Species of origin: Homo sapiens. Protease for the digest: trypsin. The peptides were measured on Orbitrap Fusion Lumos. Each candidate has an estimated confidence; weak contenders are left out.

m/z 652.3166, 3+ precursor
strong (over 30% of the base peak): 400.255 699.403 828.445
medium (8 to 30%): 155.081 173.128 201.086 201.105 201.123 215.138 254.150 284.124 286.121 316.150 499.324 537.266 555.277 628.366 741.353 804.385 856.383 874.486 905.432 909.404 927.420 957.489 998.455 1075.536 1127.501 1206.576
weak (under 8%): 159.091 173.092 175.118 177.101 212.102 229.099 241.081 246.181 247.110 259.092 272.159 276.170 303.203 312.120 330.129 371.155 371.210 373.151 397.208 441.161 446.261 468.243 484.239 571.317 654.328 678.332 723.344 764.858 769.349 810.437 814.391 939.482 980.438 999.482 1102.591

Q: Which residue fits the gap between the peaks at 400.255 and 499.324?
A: Subtraction gives 99.069, which matches the residue mass of valine (V) (99.068).

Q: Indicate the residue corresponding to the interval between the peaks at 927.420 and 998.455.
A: A gap of 71.035 fits alanine (A), residue mass 71.037.

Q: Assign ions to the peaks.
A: {"246.18": "y2", "303.20": "y3", "400.26": "y4", "499.32": "y5", "628.37": "y6", "699.40": "y7", "828.45": "y8", "957.49": "y9", "371.16": "b4", "484.24": "b5", "555.28": "b6", "741.35": "b7", "856.38": "b8", "927.42": "b9", "998.46": "b10", "1127.50": "b11", "810.44": "y8-H2O", "939.48": "y9-H2O", "537.27": "b6-H2O", "723.34": "b7-H2O", "909.40": "b9-H2O", "980.44": "b10-H2O", "155.08": "internal PG", "173.09": "internal AE-CO", "201.09": "internal AE", "241.08": "internal EE-H2O", "254.15": "internal VPG", "259.09": "internal EE", "284.12": "internal PGE", "312.12": "internal AEE-H2O", "330.13": "internal AEE", "371.21": "internal LAW", "373.15": "internal AWD", "397.21": "internal PGEL", "468.24": "internal PGELA", "654.33": "internal PGELAW", "159.09": "imm W"}

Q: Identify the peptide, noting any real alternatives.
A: SPGELAWDAAEEAEVPGVK [near certain]

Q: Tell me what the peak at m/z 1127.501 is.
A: Assignment for m/z 1127.501: b11, i.e. the first 11 residues (SPGELAWDAAE), charge 1+.